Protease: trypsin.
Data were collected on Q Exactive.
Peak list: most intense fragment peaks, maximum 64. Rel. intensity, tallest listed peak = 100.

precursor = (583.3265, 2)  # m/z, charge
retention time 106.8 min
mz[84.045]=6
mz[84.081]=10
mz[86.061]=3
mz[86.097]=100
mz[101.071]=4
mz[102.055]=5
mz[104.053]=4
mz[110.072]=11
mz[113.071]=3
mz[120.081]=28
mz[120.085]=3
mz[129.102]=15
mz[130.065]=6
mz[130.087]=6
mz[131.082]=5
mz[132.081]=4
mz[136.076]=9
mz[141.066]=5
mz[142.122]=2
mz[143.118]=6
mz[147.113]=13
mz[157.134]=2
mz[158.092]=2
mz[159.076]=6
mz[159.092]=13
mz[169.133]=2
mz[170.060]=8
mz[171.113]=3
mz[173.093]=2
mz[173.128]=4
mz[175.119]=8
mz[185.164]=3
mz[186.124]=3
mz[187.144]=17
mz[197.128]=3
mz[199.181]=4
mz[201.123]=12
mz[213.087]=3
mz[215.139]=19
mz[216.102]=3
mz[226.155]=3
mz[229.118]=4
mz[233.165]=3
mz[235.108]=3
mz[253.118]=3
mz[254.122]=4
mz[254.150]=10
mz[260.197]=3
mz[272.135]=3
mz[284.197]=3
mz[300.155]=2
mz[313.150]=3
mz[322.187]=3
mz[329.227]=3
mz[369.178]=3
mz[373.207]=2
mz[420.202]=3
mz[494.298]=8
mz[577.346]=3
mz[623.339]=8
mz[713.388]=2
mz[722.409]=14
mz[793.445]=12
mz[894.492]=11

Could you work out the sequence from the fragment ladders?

Since the precursor at m/z 583.3265 has charge 2+, its neutral mass is 1164.638 Da.

Beginning at water plus a proton (19.018), read the y ions from the C-terminus:
y1 147.113: +128.095 = K
y2 260.197: +113.084 = L/I
y4 494.298: +234.101 = maybe A + Y, or F + S, or H + P; order not shown
y5 623.339: +129.041 = E
y6 722.409: +99.070 = V
y7 793.445: +71.036 = A
y8 894.492: +101.047 = T
Intact peptide (MH+) less the final y ion: 271.15 = a gap, left open

The b-ion series, read from the N-terminus, with a start of 1.007 (one proton):
b2 159.076: +158.069 = maybe A + S, or G + T; order not shown
b4 373.207: +214.131 = maybe L/I + T; order not shown

Given the precursor mass, the b ion at 159.076 and the y ion at 894.492 break bonds that are 113.09 apart: L/I

Result: [158.069 Da]LTAVE[234.101 Da]LK, incomplete where a mass is shown. Mass does not tell L from I, so L stands for either.

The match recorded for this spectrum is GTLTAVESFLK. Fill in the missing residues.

Gap 158.069 -> GT (158.069)
Gap 234.101 -> SF (234.100)
The whole peptide comes to 1164.639 Da, against 1164.638 measured.

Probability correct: 0.99
Labelled peaks:
* 86.097 = Imm-L/I
* 120.081 = Imm-F
* 215.139 = internal-TL
* 187.144 = internal-TL-CO
* 129.102 = y1-H2O
* 722.409 = y6
* 147.113 = y1
* 201.123 = internal-VE-CO
* 793.445 = y7
* 894.492 = y8
* 254.150 = b3-H2O
* 84.081 = Imm-K-NH3
* 494.298 = y4
* 623.339 = y5
* 130.087 = y1-NH3
* 84.045 = Imm-E-H2O
* 143.118 = internal-AV-CO
* 159.076 = b2
* 102.055 = Imm-E
* 131.082 = a2
* 141.066 = b2-H2O
* 229.118 = internal-VE
* 197.128 = internal-TL-H2O
* 260.197 = y2
* 171.113 = internal-AV
* 235.108 = internal-SF
* 373.207 = b4
* 173.093 = internal-TA
* 300.155 = internal-AVE